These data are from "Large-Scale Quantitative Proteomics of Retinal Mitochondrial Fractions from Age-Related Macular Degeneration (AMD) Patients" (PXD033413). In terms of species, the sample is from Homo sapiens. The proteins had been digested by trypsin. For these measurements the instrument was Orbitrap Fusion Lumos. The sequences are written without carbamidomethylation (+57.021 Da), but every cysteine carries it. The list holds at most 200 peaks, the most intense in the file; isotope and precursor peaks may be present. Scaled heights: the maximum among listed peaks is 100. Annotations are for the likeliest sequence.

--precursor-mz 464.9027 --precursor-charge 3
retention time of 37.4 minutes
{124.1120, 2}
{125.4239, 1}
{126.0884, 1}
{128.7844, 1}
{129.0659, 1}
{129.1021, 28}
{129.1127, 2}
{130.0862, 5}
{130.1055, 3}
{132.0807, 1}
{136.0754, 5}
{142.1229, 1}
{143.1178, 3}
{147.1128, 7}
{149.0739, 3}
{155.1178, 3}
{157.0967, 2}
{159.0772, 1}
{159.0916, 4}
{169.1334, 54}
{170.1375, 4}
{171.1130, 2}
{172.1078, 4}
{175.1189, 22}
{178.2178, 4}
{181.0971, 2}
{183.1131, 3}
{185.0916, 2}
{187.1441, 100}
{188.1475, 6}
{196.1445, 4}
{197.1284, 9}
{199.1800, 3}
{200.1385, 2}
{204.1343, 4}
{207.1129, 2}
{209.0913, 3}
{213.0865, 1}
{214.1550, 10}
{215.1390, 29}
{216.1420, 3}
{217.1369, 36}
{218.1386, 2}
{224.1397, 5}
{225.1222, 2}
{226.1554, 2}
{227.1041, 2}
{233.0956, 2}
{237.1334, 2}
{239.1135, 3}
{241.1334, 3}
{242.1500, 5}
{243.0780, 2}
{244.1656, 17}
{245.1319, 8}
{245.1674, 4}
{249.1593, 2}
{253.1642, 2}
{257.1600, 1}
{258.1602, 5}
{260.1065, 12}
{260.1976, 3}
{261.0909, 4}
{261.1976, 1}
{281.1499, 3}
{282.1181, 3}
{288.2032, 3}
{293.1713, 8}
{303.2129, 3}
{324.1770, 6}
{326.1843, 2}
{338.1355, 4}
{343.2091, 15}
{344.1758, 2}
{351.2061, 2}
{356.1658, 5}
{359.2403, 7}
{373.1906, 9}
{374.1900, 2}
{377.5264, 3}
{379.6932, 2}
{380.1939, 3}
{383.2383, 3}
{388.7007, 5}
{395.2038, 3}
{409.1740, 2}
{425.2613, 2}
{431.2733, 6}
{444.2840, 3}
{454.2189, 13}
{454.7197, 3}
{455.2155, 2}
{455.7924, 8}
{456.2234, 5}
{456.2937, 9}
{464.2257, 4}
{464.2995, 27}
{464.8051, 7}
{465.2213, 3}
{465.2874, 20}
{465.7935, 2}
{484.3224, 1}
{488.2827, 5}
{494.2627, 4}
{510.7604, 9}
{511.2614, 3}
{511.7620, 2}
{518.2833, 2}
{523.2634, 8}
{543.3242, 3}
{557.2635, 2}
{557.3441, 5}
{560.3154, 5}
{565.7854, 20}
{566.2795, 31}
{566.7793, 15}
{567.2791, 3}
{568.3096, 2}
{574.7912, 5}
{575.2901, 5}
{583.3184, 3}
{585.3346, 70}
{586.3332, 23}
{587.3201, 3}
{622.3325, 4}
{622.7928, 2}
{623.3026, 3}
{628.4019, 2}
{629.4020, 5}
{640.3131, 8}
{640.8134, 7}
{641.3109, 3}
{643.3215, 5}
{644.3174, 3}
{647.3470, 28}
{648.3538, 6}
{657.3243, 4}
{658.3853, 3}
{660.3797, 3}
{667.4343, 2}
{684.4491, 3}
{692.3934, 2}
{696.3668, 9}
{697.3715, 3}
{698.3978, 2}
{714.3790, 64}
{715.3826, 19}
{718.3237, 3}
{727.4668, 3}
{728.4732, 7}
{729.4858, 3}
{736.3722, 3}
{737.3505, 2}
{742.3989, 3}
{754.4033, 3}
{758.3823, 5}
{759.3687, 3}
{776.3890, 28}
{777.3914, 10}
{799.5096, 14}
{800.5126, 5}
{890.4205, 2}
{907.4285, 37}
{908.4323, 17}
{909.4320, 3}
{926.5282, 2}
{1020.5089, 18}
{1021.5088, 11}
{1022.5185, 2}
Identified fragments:
- y1, 175.1189
- y2, 303.2129
- y3, 431.2733
- y4, 560.3154
- y5, 647.3470
- y5 2+, 324.1770
- y6, 776.3890
- y6 2+, 388.7007
- y7, 907.4285
- y7 2+, 454.2189
- y8, 1020.5089
- y8 2+, 510.7604
- y9 2+, 574.7912
- y10 2+, 640.3131
- b2, 245.1319
- b3, 373.1906
- y6-H2O, 758.3823
- y6-NH3, 759.3687
- y6-H2O 2+, 379.6932
- y9-H2O 2+, 565.7854
- y9-NH3 2+, 566.2795
- b3-NH3, 356.1658
- a2, 217.1369
- immonium R, 129.1127
- a2 isotope, 218.1386
- b3 isotope, 374.1900
- y7 2+ isotope, 454.7197
- y8 2+ isotope, 511.2614
- y8 2+ 2nd isotope, 511.7620
- y9-NH3 2+ isotope, 566.7793
- y9-NH3 2+ 2nd isotope, 567.2791
- y9 2+ isotope, 575.2901
- y10 2+ isotope, 640.8134
- y5 isotope, 648.3538
- y6 isotope, 777.3914
- y7 isotope, 908.4323
- y7 2nd isotope, 909.4320
- y8 isotope, 1021.5088
- y8 2nd isotope, 1022.5185
Top hit: LMQLMESEQKR (confidence 99%)
Modified residues: none; Chemical formula: C57H101N17O19S2; Calculated mass: 1391.6901 Da; Error: -2.8 ppm; Bonds covered: 10 of 10; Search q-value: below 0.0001; Taxon: Homo sapiens; Precursor neutral mass: 1391.686 Da
Probable co-eluting peptide: TIEPEALR (2+), giving b2 215.1390, y2 288.2032, y3 359.2403, y4 488.2827, y5 585.3346, b6 641.3109, y6 714.3790, b7 754.4033